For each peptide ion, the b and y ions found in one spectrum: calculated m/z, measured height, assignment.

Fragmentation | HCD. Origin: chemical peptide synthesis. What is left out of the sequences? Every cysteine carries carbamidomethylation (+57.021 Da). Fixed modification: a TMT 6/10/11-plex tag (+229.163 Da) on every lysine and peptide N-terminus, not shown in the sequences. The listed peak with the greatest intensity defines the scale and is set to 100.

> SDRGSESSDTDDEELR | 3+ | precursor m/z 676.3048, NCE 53
175.119:100 [y1]
288.203:78 [y2]
294.669:8 [b3++]
317.202:12 [b1]
323.180:7 [b4++]
366.696:4 [b5++]
431.217:12 [b6++]
432.229:43 [b2]
474.733:3 [b7++]
518.249:4 [b8++]
546.288:36 [y4]
575.762:32 [b9++]
588.330:2 [b3]
626.286:4 [b10++]
661.315:18 [y5]
683.800:13 [b11++]
741.313:9 [b12++]
776.342:5 [y6]
877.390:8 [y7]
992.417:2 [y8]
1150.517:3 [b9]

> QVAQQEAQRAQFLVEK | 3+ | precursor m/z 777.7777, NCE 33
120.081:6 [immonium F]
358.229:100 [b1]
359.239:18 [y4++]
376.276:68 [y1]
457.297:50 [b2]
505.318:50 [y2]
528.334:46 [b3]
604.387:40 [y3]
610.372:4 [y8++]
634.849:10 [b9++]
656.393:38 [b4]
670.368:4 [b10++]
674.401:6 [y9++]
709.919:16 [y10++]
717.471:26 [y4]
734.397:12 [b11++]
774.441:4 [y11++]
784.451:28 [b5]
807.931:12 [b12++]
838.470:4 [y12++]
864.539:24 [y5]
902.499:6 [y13++]
913.494:32 [b6]
914.007:4 [b14++]
938.018:18 [y14++]
978.529:6 [b15++]
984.531:20 [b7]
987.552:26 [y15++]
992.598:10 [y6]
1063.635:16 [y7]
1112.590:10 [b8]

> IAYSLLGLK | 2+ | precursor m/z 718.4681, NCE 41
343.254:100 [b1]
376.276:79 [y1]
414.291:92 [b2]
430.294:1 [y6++]
489.360:25 [y2]
546.381:86 [y3]
577.355:51 [b3]
659.465:44 [y4]
664.387:74 [b4]
772.549:15 [y5]
777.471:42 [b5]
859.581:23 [y6]
890.555:23 [b6]
947.576:22 [b7]
1022.645:13 [y7]
1060.660:6 [b8]
1093.682:19 [y8]

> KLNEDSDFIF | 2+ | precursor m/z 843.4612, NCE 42
166.086:7 [y1]
279.170:4 [y2]
529.816:63 [b5++]
573.332:12 [b6++]
587.428:15 [b1]
630.845:100 [b7++]
700.512:3 [b2]
704.380:2 [b8++]
814.555:3 [b3]
943.598:2 [b4]
1058.625:5 [b5]
1260.684:9 [b7]

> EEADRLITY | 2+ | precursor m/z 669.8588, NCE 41
182.081:27 [y1]
283.129:36 [y2]
359.213:37 [b1]
415.714:71 [b5++]
472.256:20 [b6++]
488.255:51 [b2]
528.798:15 [b7++]
559.292:44 [b3]
579.322:8 [b8++]
665.398:64 [y5]
674.319:100 [b4]
780.425:5 [y6]
851.462:27 [y7]
980.505:31 [y8]